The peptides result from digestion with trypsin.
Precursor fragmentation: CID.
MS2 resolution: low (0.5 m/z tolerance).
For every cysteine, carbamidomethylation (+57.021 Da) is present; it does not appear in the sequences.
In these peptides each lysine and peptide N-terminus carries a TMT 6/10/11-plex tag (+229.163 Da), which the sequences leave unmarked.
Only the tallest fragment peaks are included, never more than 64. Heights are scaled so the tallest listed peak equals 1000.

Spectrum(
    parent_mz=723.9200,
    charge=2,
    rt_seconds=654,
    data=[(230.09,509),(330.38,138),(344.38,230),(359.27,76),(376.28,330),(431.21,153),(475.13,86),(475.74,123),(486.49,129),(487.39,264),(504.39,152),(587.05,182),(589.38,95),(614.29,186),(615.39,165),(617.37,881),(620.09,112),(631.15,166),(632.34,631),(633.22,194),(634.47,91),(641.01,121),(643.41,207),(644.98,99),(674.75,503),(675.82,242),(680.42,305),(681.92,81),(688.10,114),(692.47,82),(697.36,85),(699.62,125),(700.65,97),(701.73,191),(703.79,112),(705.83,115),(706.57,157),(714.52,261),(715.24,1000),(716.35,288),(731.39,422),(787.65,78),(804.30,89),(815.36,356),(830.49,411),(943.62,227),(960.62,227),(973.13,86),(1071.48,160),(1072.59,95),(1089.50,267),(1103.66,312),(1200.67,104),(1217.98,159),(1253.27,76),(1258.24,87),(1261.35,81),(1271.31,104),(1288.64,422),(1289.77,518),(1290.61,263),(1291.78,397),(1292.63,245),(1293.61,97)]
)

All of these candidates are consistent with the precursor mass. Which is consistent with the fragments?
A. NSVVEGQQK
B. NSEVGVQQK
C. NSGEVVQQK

(C)
Looking at matched b and y ions, we get 9 for A, 11 for B and 13 for C.

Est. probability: 0.99
Peak assignments: y1 = 376.28 | y2 = 504.39 | y3 = 632.34 | y4 = 731.39 | y5 = 830.49 | y8 = 1103.66 | b1 = 344.38 | b2 = 431.21 | b4 = 617.37 | b6 = 815.36 | b7 = 943.62 | b8 = 1071.48 | y1-NH3 = 359.27 | y2-NH3 = 487.39 | y3-H2O = 614.29 | a6 = 787.65 | parent-H2O^2 = 715.24 | y3 13C = 633.22 | b8 13C = 1072.59